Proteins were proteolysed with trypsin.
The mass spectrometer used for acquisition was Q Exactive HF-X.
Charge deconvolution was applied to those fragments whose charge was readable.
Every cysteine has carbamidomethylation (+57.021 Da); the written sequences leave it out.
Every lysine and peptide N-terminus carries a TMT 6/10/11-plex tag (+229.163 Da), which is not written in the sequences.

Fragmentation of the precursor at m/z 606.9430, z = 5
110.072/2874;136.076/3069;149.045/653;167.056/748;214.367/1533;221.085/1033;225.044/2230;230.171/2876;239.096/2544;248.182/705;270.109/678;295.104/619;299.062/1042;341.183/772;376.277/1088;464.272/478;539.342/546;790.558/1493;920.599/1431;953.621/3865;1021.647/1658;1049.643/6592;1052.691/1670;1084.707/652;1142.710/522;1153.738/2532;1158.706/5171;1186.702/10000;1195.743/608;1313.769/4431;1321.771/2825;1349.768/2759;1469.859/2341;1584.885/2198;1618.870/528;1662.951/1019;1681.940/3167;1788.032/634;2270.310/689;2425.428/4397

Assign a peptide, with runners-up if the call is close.
AYVKEHYPN[+0.9840]GVCTVYGKK (very strong, 98%)

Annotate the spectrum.
y1 +K	376.277
y3 +GK	790.558
y4 +Y	953.621
y5 +V	1052.691
y6 +T	1153.738
y7 +C	1313.769
y9 +GV	1469.859
y10 +N[+0.9840]	1584.885
y11 +P	1681.940
b2 +AY	464.272
b4 +VK	920.599
b5 +E	1049.643
b6 +H	1186.702
b7 +Y	1349.768
b10 +PN[+0.9840]G	1618.870
a5	1021.647
a6	1158.706
a7	1321.771
internal PN[+0.9840]G	270.109
immonium H	110.072
immonium Y	136.076
whole tag	230.171

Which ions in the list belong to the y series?
y1, y3, y4, y5, y6, y7, y9, y10 and y11.

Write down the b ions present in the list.
b2, b4, b5, b6, b7 and b10.

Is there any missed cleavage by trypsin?
2, after K4 and K17.